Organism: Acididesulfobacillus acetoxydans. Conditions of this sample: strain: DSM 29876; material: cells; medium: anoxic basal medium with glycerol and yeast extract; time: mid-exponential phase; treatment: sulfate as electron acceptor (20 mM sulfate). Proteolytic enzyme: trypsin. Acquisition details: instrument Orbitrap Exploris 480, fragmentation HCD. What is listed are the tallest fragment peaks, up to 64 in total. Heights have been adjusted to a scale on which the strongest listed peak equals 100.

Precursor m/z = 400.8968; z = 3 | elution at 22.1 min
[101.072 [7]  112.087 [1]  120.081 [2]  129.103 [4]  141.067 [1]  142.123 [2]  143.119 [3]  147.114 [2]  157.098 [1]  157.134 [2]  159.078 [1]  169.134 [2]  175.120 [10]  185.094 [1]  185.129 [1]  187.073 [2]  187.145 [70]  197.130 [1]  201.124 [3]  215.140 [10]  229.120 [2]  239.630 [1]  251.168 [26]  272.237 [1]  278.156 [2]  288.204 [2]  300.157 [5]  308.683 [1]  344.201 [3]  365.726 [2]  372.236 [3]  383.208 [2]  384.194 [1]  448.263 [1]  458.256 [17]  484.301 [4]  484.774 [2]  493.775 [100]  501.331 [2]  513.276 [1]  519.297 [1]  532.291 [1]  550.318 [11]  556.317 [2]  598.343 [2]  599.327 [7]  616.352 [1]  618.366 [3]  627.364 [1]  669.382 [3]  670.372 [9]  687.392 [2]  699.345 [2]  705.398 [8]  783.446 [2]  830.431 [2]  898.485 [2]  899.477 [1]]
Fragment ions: y9(2+) 493.78, a2 187.15, y4(2+) 251.17, y8(2+) 458.26, y10(2+) 550.32, y1 175.12, b2 215.14, y6-NH3 670.37, y5-NH3 599.33, int(LAD) 300.16, y4-NH3 484.30, y6(2+) 344.20, y6-H2O 669.38, int(DL-CO) 201.12, int(AD) 187.07, int(LA-CO) 157.13, y2 288.20, y7-NH3 783.45, y6 687.39, y9-H2O(2+) 484.77, y4 501.33, int(DL) 229.12, y5-H2O 598.34, y8-NH3 898.49, imm R-NH3 112.09, y5 616.35, y5(2+) 308.68, int(AD-CO) 159.08, b2-H2O 197.13, int(LA) 185.13
Proposed sequence: TLADLADGRLR
P(correct): 99%
Modifications: none
Chemical formula: C50H89N17O17
Theoretical neutral mass: 1199.6622 Da
Matched intensity: 83%
Cleavages seen: 8 of 10
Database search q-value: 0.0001
Precursor neutral mass: 1199.669 Da